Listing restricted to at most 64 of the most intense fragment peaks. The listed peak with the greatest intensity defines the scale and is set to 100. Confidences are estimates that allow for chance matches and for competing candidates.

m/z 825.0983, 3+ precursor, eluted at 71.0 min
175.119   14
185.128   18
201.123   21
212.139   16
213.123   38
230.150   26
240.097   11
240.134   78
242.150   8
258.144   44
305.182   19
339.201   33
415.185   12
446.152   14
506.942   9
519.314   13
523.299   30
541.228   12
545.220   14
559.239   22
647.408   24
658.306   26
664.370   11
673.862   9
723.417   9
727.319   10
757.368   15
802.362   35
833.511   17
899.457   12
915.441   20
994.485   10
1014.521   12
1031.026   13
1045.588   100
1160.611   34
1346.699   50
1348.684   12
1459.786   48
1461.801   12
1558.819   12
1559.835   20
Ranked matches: {"[Carbamidomethyl]-ISVGSDADLVIWDPDSVKTISAK": "75%"}
Peak identities:
  201.12 y2-NH3
  230.15 a2
  240.13 b2-H2O
  258.14 b2
  305.18 y3
  339.20 b3-H2O
  415.19 int DADL
  519.31 y5
  523.30 y10²⁺
  647.41 y6
  673.86 y12²⁺
  802.36 b8
  833.51 y8
  915.44 b9
  1014.52 b10
  1045.59 y10
  1160.61 y11
  1346.70 y12
  1459.79 y13

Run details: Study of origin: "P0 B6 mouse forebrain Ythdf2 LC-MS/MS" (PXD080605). Origin (species): Mus musculus. The study identifies proteins that interact with the m6A reader Ythdf2 in newborn (P0) mouse forebrain, and asks how m6A loss changes these interactions. Forebrain lysates from Mettl14 Nestin-Cre conditional knockout and wild-type mice were immunoprecipitated with an anti-Ythdf2 antibody or with control IgG, and the bound proteins were analysed by LC-MS/MS. Experimental condition: strain: C57BL/6; material: forebrain; time: postnatal day 0; genotype: Mettl14 conditional knockout (Nestin-Cre); treatment: Ythdf2 antibody pull-down; extract: co-immunoprecipitation, in-gel digest. Cleavage enzyme: trypsin. Recorded with HCD fragmentation (instrument: Q Exactive Plus).